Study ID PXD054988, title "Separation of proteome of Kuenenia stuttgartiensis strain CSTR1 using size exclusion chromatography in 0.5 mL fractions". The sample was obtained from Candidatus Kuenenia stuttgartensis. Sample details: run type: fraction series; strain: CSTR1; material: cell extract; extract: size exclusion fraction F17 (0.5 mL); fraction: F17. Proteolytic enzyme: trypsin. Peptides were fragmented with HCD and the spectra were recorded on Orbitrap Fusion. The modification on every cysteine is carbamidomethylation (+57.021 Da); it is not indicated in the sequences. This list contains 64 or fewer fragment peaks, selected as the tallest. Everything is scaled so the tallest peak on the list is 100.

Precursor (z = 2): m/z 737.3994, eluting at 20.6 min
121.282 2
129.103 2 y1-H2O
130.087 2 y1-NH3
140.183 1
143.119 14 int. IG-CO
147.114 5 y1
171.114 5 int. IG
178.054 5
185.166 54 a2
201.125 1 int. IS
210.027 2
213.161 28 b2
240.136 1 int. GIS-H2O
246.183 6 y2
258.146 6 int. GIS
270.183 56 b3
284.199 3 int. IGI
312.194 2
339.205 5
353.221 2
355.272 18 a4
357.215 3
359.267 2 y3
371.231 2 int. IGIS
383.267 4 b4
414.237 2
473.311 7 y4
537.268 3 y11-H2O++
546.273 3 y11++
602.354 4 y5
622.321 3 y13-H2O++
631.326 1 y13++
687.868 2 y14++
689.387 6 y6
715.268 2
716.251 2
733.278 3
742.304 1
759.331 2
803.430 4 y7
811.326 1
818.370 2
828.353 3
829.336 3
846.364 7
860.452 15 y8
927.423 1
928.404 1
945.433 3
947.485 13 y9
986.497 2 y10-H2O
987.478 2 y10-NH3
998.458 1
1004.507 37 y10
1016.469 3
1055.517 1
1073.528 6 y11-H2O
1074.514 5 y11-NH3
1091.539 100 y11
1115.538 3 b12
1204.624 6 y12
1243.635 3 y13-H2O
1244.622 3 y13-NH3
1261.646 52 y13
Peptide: VIGISGSGNSENIVK
Confidence: secure
Modifications: none
Formula: C62H108N18O23
Error: +0.5 ppm
Matched intensity: 89%
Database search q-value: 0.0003
Protein match: Similar to phosphoheptose isomerase (gmhA, Q1Q6W1)
Protein's organism: Kuenenia stuttgartiensis